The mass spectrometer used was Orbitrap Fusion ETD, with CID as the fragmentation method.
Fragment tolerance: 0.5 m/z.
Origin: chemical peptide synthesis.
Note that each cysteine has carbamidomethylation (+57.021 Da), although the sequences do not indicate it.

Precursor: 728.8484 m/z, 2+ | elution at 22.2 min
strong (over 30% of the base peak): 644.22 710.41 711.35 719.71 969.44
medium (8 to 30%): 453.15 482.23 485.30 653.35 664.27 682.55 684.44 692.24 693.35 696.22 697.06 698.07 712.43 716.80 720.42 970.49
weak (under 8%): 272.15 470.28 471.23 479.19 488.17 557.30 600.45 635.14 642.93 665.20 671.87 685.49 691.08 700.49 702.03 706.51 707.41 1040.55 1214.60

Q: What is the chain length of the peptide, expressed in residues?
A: 13 residues.

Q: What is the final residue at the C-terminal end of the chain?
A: R = arginine.

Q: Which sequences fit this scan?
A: QNSSAPCTEPLPR, near certain, 99%

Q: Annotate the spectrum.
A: 719.71 precursor-H2O^2, 969.44 y8, 482.23 y4, 485.30 y8^2, 970.49 y8+i, 488.17 b5, 470.28 b5-H2O, 272.15 y2, 557.30 a6, 1214.60 y11, 1040.55 y9

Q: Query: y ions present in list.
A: y2, y4, y8, y9 and y11.

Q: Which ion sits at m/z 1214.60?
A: It is y11 at m/z 1214.60: the last 11 residues (SSAPCTEPLPR), charge 1+.

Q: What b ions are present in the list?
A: b5.